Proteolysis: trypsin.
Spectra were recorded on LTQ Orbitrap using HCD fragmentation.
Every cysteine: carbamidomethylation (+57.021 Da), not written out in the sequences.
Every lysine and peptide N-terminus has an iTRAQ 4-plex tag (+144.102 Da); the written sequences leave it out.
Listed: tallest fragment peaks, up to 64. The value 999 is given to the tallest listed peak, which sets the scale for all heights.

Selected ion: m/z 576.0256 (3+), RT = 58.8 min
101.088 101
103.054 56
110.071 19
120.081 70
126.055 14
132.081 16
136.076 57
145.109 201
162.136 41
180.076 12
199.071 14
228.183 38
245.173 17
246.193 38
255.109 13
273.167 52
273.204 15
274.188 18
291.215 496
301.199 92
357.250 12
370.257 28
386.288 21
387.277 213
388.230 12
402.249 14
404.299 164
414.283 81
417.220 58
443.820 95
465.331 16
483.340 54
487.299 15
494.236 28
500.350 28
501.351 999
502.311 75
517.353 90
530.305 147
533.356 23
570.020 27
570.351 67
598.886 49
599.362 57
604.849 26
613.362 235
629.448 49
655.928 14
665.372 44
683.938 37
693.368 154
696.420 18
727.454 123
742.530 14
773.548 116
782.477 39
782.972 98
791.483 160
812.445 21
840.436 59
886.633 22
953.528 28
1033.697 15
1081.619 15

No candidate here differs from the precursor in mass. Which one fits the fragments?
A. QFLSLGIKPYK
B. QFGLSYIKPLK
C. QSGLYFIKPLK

C, i.e. QSGLYFIKPLK. Per candidate, the matched b and y ions number 3 for A, 12 for B and 19 for C.

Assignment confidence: confident
Labelled peaks: 120.081 is imm F, 136.076 is imm Y, 145.109 is whole tag, 245.173 is a1+, 273.167 is b1+, 273.204 is y1-H2O+, 274.188 is y1-NH3+, 291.215 is y1+, 370.257 is int KP, 386.288 is y2-H2O+, 387.277 is y4++, 404.299 is y2+, 417.220 is b3+, 443.820 is y5++, 483.340 is y3-H2O+, 501.351 is y3+, 502.311 is a4+, 517.353 is y6++, 530.305 is b4+, 533.356 is int FIK, 570.020 is precursor-H2O+++, 570.351 is precursor-NH3+++, 598.886 is y7++, 604.849 is b8-NH3++, 613.362 is b8++, 665.372 is a5+, 683.938 is y9++, 693.368 is b5+, 696.420 is int YFIK, 727.454 is y10++, 773.548 is y4+, 812.445 is a6+, 840.436 is b6+, 886.633 is y5+, 953.528 is b7+, 1033.697 is y6+